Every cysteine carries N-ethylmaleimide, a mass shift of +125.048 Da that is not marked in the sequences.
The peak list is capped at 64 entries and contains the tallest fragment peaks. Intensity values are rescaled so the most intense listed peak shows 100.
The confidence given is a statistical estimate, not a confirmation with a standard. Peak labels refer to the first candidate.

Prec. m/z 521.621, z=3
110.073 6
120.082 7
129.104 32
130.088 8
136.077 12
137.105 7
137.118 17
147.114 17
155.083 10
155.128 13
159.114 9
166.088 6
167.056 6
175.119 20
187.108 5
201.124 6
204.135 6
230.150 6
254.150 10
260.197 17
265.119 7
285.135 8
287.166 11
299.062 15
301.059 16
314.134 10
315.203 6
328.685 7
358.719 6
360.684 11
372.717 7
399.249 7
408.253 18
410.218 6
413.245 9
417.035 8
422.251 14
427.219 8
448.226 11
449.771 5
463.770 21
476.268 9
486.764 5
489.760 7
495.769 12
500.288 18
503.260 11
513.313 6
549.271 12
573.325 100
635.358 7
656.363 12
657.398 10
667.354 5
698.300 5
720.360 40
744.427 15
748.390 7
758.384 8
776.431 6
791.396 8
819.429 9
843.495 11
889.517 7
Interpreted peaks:
147.114	y1
260.197	y2
476.268	y4
573.325	y5
287.166	y5^2+
720.360	y6
360.684	y6^2+
819.429	y7
410.218	y7^2+
667.354	y12^2+
230.150	b2
657.398	b6
744.427	b7
372.717	b7^2+
843.495	b8
422.251	b8^2+
495.769	b9^2+
129.104	y1-H2O
130.088	y1-NH3
656.363	y6-CH4SO
328.685	y6-CH4SO^2+
635.358	y12-CH4SO^2+
413.245	b8-H2O^2+
486.764	b9-H2O^2+
500.288	precursor-CH4SO^3+
159.114	internal SV-CO
187.108	internal SV
201.124	internal LS
314.134	internal PSE
427.219	internal PSEI
Peptide call: TKKGELSVM(ox)PSEIK (0.99)
Calculated monoisotopic mass: 1561.8385 Da; Precursor neutral mass: 1561.841 Da; Order not shown by the fragments: T1-K2, K3-L6, S11-E12

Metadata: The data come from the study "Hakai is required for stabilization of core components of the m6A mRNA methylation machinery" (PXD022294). Sample species: Drosophila melanogaster. Recorded for this sample: strain: S2R+; material: cells; silac mix: Hakai knockdown (heavy) vs lacZ control knockdown (light), forward. The protein sample was treated with trypsin for digestion. Instrument: Q Exactive Plus; fragmentation: HCD.